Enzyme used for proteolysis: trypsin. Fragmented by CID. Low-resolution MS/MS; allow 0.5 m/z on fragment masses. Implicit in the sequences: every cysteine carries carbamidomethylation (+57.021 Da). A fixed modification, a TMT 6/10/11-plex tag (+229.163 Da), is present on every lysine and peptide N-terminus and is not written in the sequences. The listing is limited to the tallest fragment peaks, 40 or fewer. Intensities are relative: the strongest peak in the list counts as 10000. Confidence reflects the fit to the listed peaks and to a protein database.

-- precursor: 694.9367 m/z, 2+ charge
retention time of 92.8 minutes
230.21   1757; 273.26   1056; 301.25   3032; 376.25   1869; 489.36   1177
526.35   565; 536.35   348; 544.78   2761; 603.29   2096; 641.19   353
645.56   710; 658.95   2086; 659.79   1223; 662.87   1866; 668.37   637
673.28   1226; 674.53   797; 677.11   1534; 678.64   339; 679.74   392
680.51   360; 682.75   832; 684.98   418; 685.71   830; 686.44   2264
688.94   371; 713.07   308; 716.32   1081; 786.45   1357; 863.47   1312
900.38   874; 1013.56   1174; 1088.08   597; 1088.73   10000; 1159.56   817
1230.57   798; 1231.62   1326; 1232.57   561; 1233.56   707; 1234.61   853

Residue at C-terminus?
Lysine, symbol K.

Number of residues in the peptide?
8 amino acid residues.

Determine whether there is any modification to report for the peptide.
No modifications to list.

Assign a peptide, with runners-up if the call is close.
APQFINLK
How sure: very high, 99%

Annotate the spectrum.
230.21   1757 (?); 273.26   1056 (a1+); 301.25   3032 (b1+); 376.25   1869 (y1+); 489.36   1177 (y2+)
526.35   565 (b3+); 536.35   348 (?); 544.78   2761 (y7++); 603.29   2096 (y3+); 641.19   353 (?)
645.56   710 (?); 658.95   2086 (?); 659.79   1223 (?); 662.87   1866 (?); 668.37   637 (?)
673.28   1226 (b4+); 674.53   797 (?); 677.11   1534 (?); 678.64   339 (?); 679.74   392 (?)
680.51   360 (?); 682.75   832 (?); 684.98   418 (?); 685.71   830 (parent-H2O++); 686.44   2264 (?)
688.94   371 (?); 713.07   308 (?); 716.32   1081 (y4+); 786.45   1357 (b5+); 863.47   1312 (y5+)
900.38   874 (b6+); 1013.56   1174 (b7+); 1088.08   597 (?); 1088.73   10000 (y7+); 1159.56   817 (?)
1230.57   798 (?); 1231.62   1326 (?); 1232.57   561 (?); 1233.56   707 (?); 1234.61   853 (?)

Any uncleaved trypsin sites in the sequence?
Count: 0.